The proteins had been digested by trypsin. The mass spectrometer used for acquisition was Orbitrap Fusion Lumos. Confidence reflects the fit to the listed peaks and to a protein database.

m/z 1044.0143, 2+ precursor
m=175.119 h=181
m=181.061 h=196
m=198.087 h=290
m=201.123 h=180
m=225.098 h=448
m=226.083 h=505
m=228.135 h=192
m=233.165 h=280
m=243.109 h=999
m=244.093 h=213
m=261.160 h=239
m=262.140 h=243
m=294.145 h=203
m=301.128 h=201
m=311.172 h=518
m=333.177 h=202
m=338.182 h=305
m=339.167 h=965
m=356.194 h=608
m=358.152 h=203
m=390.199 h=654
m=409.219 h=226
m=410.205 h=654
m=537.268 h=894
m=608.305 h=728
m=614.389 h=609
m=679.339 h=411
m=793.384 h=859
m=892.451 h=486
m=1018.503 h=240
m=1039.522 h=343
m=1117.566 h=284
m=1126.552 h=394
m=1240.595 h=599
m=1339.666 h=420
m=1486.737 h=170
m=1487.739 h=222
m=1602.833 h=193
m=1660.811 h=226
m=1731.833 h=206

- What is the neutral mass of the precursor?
  2086.014 Da, from (m/z − 1.00728) × 2.

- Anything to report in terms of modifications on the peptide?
  None to report.

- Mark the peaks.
  - y(2) +DK, 262.140
- y(3) +A, 333.177
- y(4) +G, 390.199
- y(5) +F, 537.268
- y(6) +A, 608.305
- y(7) +A, 679.339
- y(8) +N, 793.384
- y(9) +V, 892.451
- y(10) +F, 1039.522
- y(11) +S, 1126.552
- y(12) +N, 1240.595
- y(13) +V, 1339.666
- y(14) +F, 1486.737
- y(16) +SS, 1660.811
- y(17) +A, 1731.833
- b(2) +QN, 243.109
- b(3) +L, 356.194
- b(2)-H2O, 225.098
- b(2)-NH3, 226.083
- b(3)-H2O, 338.182
- b(3)-NH3, 339.167
- b(4)-H2O, 409.219
- b(4)-NH3, 410.205
- internal NL, 228.135
- internal GAD, 244.093
- y(14) M+1, 1487.739

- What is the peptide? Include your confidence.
  QNLASSFVNSFVNAAFGADK
Posterior probability: 0.99